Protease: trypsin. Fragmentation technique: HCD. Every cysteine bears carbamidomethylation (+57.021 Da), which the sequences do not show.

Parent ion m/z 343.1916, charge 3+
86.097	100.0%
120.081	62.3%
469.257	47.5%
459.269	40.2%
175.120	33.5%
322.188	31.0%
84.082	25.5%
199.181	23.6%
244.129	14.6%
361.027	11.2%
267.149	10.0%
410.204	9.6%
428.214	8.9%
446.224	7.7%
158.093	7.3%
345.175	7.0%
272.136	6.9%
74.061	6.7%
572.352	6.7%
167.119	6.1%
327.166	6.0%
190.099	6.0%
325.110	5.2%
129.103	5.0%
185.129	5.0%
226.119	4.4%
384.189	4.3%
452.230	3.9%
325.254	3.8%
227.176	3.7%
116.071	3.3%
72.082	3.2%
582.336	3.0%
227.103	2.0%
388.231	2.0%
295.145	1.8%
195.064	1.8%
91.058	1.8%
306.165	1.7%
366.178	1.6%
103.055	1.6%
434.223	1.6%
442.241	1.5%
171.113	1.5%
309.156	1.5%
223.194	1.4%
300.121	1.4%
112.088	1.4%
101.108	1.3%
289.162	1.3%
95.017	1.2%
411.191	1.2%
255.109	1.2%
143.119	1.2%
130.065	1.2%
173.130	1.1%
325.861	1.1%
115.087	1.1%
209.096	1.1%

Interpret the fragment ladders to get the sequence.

Charge 3+ and m/z 343.1916 put the neutral mass of the precursor at 1026.553 Da.

We read the y series from the C-terminus, starting from water plus a proton (19.018):
y1 175.120: +156.102 = R
y2 322.188: +147.068 = F
y3 469.257: +147.069 = F
y4 582.336: +113.079 = L/I
Subtract the last y ion from the whole peptide (MH+): 445.22 = an unread stretch

From a start of one proton (1.007), the b ions read from the N-terminal end:
b2 244.129: +243.122 = a gap that could be D + K, or R + S
b3 345.175: +101.046 = T
b4 446.224: +101.049 = T

That gives {243.122}TTLFFR; these steps do not settle the rest. Any L could be I.

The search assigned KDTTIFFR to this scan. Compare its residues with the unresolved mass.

Gap 243.122 -> KD (243.122)
Its calculated mass is 1026.550 Da, and the precursor gives 1026.553.

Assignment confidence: high, 99%
Annotation: 175.120 [y1], 322.188 [y2], 469.257 [y3], 582.336 [y4], 244.129 [b2], 345.175 [b3], 446.224 [b4], 158.093 [y1-NH3], 452.230 [y3-NH3], 226.119 [b2-H2O], 227.103 [b2-NH3], 327.166 [b3-H2O], 428.214 [b4-H2O], 101.108 [a1], 267.149 [FF-CO internal], 295.145 [FF internal], 74.061 [imm T], 84.082 [imm K-NH3], 86.097 [imm L/I], 112.088 [imm R-NH3], 120.081 [imm F]